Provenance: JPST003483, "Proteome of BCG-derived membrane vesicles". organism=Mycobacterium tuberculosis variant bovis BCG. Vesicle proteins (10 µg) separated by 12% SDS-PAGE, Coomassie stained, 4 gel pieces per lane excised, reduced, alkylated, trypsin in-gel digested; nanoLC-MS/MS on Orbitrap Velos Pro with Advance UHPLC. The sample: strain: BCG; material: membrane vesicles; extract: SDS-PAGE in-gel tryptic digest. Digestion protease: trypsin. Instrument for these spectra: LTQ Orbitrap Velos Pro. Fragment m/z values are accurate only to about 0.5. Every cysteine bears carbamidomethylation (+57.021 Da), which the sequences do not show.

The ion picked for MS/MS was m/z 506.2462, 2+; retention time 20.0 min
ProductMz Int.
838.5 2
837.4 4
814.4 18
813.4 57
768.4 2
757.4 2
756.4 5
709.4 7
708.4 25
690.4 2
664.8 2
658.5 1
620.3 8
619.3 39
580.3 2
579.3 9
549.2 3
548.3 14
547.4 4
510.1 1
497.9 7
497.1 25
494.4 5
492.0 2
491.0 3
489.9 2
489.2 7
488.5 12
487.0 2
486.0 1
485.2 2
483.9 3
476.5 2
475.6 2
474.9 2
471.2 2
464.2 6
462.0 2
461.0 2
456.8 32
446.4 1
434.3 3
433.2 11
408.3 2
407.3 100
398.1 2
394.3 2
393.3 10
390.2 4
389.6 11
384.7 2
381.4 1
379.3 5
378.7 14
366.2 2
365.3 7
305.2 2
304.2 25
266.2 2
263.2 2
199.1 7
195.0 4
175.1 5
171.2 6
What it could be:
#1 VVGHADEER: secure, 99%
Modified residues: none; Chemical formula: C41H66N14O16; Theoretical neutral mass: 1010.4781 Da; Precursor mass error: -0.3 ppm; Bonds covered: 8 of 8; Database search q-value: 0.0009; Protein: Proteasome-associated ATPase (mpa, P9WQN5); Observed mass: 1010.478 Da; Specificity: one end was not made by the enzyme; Residues the ladder does not order: none
Fragment matches: a2 at 171.2, y1 at 175.1, b2 at 199.1, y2 at 304.2, a4 at 365.3, y6++ at 378.7, b4 at 393.3, b4 isotope at 394.3, y7++ at 407.3, y3 at 433.2, y3 isotope at 434.3, y8++ at 456.8, b5 at 464.2, p-H2O++ at 497.1, y4 at 548.3, y4 isotope at 549.2, b6 at 579.3, b6 isotope at 580.3, y5 at 619.3, y5 isotope at 620.3, b7 at 708.4, b7 isotope at 709.4, y6 at 756.4, y6 isotope at 757.4, y7 at 813.4, y7 isotope at 814.4, b8 at 837.4, b8 isotope at 838.5